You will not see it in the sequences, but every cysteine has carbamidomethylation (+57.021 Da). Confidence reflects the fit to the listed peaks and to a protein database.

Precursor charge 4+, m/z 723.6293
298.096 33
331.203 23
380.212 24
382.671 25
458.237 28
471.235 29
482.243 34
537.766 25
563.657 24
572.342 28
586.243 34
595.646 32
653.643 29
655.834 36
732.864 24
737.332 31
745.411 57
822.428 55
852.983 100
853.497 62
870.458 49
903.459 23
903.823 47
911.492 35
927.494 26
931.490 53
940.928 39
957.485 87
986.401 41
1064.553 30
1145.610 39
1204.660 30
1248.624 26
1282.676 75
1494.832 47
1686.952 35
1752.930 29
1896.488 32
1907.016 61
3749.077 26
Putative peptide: LAVIHCAGYSDPILVHTLWQDIIEK
Conf.: 0.90
PTMs: only the fixed ones | Elemental formula: C133H207N33O37S | Calculated mass: 2890.5051 Da | Mass error: -5.9 ppm | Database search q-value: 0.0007 | From protein: Nuclear pore complex protein Nup155 (Nup155, Q99P88) | Organism: Mus musculus | Order not fixed by the main ion series: L1-G8, S10-D11, P12-I13, L14-V15, T17-L18, Q20-K25
Annotated peaks: y6 745.411, b8 822.428, y14++ 852.983, y7 931.490, y9 1145.610, y10 1282.676, y12 1494.832, y14-H2O 1686.952, y16 1907.016

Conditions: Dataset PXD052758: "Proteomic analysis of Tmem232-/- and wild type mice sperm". Biological source: Mus musculus. Experimental condition: material: sperm from caudal epididymis; time: 8 weeks old; multiplexed genotypes: Tmem232 knockout and wild type. Enzymatic digestion was performed using trypsin. What were the spectra measured on? timsTOF Pro. These are deconvoluted peaks, so an ion of higher charge, the precursor included, can appear at its 1+ m/z.